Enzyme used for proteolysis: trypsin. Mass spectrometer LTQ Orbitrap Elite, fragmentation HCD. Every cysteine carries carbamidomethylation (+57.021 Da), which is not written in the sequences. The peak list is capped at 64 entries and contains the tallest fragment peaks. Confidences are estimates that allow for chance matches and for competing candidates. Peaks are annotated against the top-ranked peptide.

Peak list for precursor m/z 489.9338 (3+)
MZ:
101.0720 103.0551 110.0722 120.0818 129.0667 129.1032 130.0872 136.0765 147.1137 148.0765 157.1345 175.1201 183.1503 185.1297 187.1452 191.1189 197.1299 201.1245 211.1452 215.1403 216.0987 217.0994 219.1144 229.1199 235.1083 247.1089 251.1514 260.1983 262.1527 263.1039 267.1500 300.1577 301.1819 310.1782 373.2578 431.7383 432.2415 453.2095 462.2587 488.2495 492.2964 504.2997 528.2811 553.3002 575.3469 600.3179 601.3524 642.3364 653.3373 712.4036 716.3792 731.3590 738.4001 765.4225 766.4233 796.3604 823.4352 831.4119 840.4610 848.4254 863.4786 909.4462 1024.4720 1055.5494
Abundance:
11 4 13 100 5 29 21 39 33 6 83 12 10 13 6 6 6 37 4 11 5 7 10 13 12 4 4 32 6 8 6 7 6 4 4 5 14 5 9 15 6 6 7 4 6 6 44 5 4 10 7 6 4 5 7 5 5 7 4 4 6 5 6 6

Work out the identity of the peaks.
ion	m/z
y1 +K	147.1137
y2 +L	260.1983
y4 +SD	462.2587
y5 +L	575.3469
y6 +H	712.4036
y7 +Q	840.4610
y9 +SQ	1055.5494
y9++	528.2811
y11++ +DL	642.3364
b2 +AI	185.1297
b3 +D	300.1577
y1-H2O	129.1032
y1-NH3	130.0872
y7-NH3	823.4352
a2	157.1345
int(HLSD)	453.2095
immonium Q	101.0720
immonium H	110.0722

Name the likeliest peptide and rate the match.
1) AIDLSQQHLSDLK, 99%

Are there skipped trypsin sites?
It has none.

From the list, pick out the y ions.
y1, y2, y4, y5, y6, y7, y9 and y11.

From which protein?
ATP synthase complex assembly protein (CAALFM_C102290CA, A0A1D8PCP8), residues 184 to 196.